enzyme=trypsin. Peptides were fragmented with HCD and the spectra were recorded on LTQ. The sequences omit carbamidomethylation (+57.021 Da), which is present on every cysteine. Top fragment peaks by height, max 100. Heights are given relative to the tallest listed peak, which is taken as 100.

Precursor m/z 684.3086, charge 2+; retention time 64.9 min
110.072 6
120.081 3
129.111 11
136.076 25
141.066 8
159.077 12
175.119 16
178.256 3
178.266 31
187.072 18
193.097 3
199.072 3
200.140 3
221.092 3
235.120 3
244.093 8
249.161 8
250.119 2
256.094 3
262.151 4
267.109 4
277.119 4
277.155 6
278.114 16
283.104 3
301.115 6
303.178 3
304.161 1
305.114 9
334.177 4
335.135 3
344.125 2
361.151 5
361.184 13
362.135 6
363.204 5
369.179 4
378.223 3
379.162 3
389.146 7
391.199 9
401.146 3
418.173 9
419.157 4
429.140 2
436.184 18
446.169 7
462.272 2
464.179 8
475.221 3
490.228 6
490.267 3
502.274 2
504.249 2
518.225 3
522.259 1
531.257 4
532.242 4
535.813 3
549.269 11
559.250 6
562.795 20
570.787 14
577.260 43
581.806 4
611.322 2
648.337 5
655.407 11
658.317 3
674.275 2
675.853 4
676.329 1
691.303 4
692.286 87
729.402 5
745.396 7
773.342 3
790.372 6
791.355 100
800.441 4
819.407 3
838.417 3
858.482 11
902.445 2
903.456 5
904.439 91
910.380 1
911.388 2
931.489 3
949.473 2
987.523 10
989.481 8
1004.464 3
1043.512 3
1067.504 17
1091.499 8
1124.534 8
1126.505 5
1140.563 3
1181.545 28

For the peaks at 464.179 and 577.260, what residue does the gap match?
For a gap of 113.081, the match is leucine or isoleucine (L/I), with residue mass 113.084.

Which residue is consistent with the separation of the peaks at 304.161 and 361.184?
Difference 57.023, in line with glycine (G) (residue mass 57.021).

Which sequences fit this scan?
GEGGYLVN[+0.9840]SEGER (0.99)

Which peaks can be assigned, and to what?
136.08,Y immonium
159.08,a(2)
175.12,y(1)
187.07,b(2)
193.10,internal GY-CO
221.09,internal GY
244.09,b(3)
249.16,internal YL-CO
277.16,internal YL
278.11,internal GGY
283.10,b(4)-H2O
301.12,b(4)
304.16,y(2)
334.18,internal GYL
361.18,y(3)
391.20,internal GGYL
436.18,a(5)
446.17,b(5)-H2O
464.18,b(5)
490.23,y(4)
549.27,a(6)
559.25,b(6)-H2O
577.26,b(6)
648.34,a(7)
658.32,b(7)-H2O
674.28,y(6)-H2O
676.33,b(7)
692.29,y(6)
773.34,b(8)-H2O
791.36,b(8)
904.44,y(8)
1067.50,y(9)
1124.53,y(10)
1181.55,y(11)

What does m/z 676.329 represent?
m/z 676.329 is b(7): the first 7 residues (GEGGYLV), charge 1+.

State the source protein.
Succinate dehydrogenase flavoprotein subunit (sdhA, Q2K3E5), residues 273 to 285.